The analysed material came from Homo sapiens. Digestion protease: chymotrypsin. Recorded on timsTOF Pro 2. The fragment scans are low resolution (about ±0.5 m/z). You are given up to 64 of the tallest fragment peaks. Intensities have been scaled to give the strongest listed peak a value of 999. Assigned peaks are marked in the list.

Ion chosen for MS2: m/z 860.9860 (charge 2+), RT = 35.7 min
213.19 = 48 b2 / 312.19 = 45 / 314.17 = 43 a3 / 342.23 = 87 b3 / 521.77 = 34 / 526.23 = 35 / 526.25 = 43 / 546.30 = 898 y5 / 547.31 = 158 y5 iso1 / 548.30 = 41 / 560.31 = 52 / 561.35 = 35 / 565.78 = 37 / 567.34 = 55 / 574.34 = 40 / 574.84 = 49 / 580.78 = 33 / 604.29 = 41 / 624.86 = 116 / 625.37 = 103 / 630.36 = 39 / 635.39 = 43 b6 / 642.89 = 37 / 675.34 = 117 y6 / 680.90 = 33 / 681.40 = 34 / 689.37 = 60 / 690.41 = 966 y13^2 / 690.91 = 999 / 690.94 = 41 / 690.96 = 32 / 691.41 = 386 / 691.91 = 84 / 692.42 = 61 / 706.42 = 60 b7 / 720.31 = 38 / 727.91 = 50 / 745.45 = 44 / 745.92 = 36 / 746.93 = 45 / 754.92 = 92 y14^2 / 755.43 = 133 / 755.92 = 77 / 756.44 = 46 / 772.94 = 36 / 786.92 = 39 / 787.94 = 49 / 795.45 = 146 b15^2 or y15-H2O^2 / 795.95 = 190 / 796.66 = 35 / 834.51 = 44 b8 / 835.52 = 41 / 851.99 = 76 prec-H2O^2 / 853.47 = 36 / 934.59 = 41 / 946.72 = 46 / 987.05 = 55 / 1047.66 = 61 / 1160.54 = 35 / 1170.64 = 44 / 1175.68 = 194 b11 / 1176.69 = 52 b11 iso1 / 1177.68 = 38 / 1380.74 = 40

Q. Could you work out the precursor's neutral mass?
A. From (m/z − 1.00728) × 2 we get 1719.957 Da.

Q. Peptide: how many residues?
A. It contains 16 residues.

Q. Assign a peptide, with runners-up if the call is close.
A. LVEPPVAKVLEPSETL [secure]

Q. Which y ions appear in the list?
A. y5, y6, y13 and y14.

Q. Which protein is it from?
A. Protein SON (SON, P18583), residues 291 to 306.

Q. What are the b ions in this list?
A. b2, b3, b6, b7, b8 and b11.